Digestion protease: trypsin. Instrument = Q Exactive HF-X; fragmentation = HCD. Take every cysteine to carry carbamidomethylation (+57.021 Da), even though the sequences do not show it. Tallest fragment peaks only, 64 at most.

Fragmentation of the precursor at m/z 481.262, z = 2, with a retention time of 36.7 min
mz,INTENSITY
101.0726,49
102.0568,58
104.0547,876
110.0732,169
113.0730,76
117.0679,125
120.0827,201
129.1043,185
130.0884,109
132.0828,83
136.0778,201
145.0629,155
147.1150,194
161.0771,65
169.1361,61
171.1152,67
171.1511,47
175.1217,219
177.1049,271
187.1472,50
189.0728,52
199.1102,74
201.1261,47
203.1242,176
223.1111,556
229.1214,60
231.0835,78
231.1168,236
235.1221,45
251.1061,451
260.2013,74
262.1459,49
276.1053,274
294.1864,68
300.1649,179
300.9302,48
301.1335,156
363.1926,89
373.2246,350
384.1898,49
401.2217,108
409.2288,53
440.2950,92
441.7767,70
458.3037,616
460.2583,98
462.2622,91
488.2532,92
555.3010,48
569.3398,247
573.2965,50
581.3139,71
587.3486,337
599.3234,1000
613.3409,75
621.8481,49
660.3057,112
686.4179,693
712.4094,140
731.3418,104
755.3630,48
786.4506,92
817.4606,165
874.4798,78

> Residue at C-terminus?
K = lysine.

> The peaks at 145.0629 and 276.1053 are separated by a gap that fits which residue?
With a residue mass of 131.0405, methionine (M) matches the gap of 131.0424.

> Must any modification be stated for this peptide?
No, there is none to report.

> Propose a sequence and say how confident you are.
SGMVEPTIK 0.99

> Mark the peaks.
immonium M at 104.0547; y(6) at 686.4179; y(4) at 458.3037; y(5) at 587.3486; b(3) at 276.1053; y(5)-H2O at 569.3398; y(1) at 147.1150; y(1)-H2O at 129.1043; y(7) at 817.4606; b(2) at 145.0629; a(2) at 117.0679; y(1)-NH3 at 130.0884; y(4)-H2O at 440.2950; y(8) at 874.4798; y(2) at 260.2013; immonium E at 102.0568

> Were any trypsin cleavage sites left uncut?
None.

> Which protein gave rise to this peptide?
2,3-bisphosphoglycerate-independent phosphoglycerate mutase (gpmI, A0A2R7ZYQ7, Carnobacterium divergens), residues 406 to 414; it is shared, with other genes numbering 3.

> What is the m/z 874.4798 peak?
m/z 874.4798 is identified as y(8), representing the last 8 residues (GMVEPTIK), charge 1+.

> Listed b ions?
b2 and b3.